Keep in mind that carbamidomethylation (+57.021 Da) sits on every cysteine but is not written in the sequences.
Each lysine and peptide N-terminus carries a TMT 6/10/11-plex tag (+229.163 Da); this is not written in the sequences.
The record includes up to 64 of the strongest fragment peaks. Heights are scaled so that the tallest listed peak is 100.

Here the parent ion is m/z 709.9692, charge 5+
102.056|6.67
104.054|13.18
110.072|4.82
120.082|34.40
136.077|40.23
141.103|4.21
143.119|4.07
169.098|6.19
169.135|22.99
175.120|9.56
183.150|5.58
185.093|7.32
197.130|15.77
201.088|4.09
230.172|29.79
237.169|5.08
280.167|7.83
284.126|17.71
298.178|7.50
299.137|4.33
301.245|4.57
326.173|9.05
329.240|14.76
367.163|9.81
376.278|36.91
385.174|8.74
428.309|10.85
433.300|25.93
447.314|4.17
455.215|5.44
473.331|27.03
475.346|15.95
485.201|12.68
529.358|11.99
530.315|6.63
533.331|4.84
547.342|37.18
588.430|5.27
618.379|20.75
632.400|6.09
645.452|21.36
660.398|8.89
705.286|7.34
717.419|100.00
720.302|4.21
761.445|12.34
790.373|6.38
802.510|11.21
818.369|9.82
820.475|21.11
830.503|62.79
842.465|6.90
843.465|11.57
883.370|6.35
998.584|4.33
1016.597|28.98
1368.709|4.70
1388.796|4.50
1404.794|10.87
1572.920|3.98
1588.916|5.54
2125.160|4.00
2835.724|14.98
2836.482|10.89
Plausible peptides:
  VVTMGIPSNGEYGIPADTMFGYPVTTANGK (90%)
Molecular formula: C153[13C]8H251N35[15N]2O48S2
Theoretical neutral mass: 3544.7988 Da
Precursor mass error: +3.1 ppm
Backbone bonds with an ion: 12 of 29
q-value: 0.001
Ions assigned:
102.056,imm(E)
104.054,imm(M)
120.082,imm(F)
136.077,imm(Y)
141.103,int(PA-CO)
169.098,int(PA)
169.135,int(PV-CO)
185.093,int(PS)
197.130,int(PV)
230.172,tag ion
280.167,int(IPS-H2O)
284.126,int(PAD)
298.178,int(IPS)
299.137,int(PSN)
301.245,a1
329.240,b1
376.278,y1
385.174,int(PADT)
428.309,b2
433.300,y2
485.201,int(PSNGE)
529.358,b3
530.315,y3-NH3
547.342,y3
618.379,y4
632.400,a4
660.398,b4
717.419,b5
802.510,a6
820.475,y6
830.503,b6
998.584,y8-H2O
1016.597,y8

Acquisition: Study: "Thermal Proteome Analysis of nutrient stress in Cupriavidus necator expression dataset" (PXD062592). Sample organism: Cupriavidus necator H16. Sample conditions: strain: H16; material: cells. The proteins were cleaved with trypsin. Mass spectrometer used: Q Exactive. Note that fragments of known charge are reported as if singly charged.